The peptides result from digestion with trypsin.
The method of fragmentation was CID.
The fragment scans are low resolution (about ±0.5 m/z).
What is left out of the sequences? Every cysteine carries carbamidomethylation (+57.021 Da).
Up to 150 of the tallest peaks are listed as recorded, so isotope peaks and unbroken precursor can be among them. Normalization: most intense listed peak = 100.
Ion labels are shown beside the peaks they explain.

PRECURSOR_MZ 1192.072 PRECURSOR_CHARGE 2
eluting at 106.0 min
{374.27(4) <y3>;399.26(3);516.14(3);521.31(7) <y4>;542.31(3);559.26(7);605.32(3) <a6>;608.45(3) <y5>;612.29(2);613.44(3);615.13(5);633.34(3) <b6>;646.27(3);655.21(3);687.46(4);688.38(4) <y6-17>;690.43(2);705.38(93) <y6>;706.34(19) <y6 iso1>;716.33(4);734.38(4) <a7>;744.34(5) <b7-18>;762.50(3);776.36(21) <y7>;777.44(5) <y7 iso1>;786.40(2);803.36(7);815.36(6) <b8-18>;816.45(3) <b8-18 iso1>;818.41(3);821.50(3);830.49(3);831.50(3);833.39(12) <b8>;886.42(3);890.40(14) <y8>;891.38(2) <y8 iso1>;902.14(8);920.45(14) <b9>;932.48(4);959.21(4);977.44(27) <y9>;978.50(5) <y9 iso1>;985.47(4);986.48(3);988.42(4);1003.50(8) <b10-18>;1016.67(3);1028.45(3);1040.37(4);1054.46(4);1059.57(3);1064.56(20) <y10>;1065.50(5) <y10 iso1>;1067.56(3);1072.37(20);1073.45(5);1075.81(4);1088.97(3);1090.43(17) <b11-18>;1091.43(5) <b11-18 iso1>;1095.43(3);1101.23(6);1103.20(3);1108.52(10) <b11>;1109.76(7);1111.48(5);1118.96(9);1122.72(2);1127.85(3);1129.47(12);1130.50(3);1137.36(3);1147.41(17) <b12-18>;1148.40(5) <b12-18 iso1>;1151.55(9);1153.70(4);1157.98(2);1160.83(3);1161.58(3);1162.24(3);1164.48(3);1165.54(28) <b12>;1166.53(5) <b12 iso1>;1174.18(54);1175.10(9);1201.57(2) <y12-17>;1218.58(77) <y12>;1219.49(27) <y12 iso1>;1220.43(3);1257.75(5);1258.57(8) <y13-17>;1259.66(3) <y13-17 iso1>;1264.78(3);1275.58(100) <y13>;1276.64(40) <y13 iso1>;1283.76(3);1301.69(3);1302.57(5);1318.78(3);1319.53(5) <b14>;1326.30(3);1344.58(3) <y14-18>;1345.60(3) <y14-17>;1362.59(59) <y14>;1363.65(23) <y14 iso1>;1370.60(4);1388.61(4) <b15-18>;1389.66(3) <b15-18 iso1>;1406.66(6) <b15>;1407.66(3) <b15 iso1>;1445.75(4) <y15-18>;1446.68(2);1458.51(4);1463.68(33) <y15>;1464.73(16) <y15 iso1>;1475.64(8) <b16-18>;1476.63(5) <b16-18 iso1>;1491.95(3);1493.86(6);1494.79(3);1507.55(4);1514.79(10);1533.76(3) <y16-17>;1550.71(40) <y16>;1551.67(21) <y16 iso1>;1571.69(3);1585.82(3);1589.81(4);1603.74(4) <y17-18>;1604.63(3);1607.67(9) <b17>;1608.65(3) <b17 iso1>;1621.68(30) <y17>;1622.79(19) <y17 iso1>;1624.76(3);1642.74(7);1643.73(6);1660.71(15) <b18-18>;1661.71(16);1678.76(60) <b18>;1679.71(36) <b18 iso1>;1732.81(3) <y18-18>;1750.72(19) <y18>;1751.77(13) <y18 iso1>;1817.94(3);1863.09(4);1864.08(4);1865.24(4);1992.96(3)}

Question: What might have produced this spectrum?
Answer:
#1 GEVSFIEASTSGPGSSNAPSFNIK (confidence 0.99)

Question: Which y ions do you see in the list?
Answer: y3, y4, y5, y6, y7, y8, y9, y10, y12, y13, y14, y15, y16, y17 and y18.

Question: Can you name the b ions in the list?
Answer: b6, b8, b9, b11, b12, b14, b15, b17 and b18.

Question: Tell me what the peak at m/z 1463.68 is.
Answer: The ion y15 gives the peak at m/z 1463.68; it corresponds to the last 15 residues (TSGPGSSNAPSFNIK), charge 1+.

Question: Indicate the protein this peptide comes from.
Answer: Neuroglian (A0A8W8M0R5), residues 1124 to 1147; it is shared, with other genes numbering 2.